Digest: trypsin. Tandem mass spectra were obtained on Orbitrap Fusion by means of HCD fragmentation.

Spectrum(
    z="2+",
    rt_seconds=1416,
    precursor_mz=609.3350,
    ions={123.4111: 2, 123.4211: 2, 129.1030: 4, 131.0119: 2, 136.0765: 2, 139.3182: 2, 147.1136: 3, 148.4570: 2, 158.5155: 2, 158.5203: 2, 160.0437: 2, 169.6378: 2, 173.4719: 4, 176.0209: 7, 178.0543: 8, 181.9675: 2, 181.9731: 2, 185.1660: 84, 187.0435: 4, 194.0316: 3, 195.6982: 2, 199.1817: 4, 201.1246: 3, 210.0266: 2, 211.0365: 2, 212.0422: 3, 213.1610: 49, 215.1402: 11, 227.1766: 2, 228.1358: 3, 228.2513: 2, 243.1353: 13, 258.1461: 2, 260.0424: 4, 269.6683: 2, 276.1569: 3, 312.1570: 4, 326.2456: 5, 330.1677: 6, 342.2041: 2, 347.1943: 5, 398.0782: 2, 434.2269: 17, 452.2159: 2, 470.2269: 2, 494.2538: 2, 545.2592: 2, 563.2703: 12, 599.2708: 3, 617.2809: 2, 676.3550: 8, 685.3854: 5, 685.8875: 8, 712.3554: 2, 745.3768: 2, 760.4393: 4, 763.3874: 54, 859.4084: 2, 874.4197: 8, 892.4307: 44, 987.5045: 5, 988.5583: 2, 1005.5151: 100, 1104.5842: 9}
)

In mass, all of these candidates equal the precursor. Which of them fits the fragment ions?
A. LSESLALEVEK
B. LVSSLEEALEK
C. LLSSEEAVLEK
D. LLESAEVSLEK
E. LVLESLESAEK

E
Count the b and y ions that match: 5 for A, 5 for B, 4 for C, 4 for D and 12 for E.

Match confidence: 99%
Fragment ions: y1 (147.1136), y2 (276.1569), y3 (347.1943), y4 (434.2269), y5 (563.2703), y6 (676.3550), y7 (763.3874), y8 (892.4307), y9 (1005.5151), y10 (1104.5842), b2 (213.1610), b3 (326.2456), y1-H2O (129.1030), y2-H2O (258.1461), y3-NH3 (330.1677), y5-H2O (545.2592), y7-H2O (745.3768), y8-H2O (874.4197), y9-H2O (987.5045), y9-H2O²⁺ (494.2538), a2 (185.1660), internal SL (201.1246), internal LE-CO (215.1402), internal LE (243.1353), internal VLE (342.2041)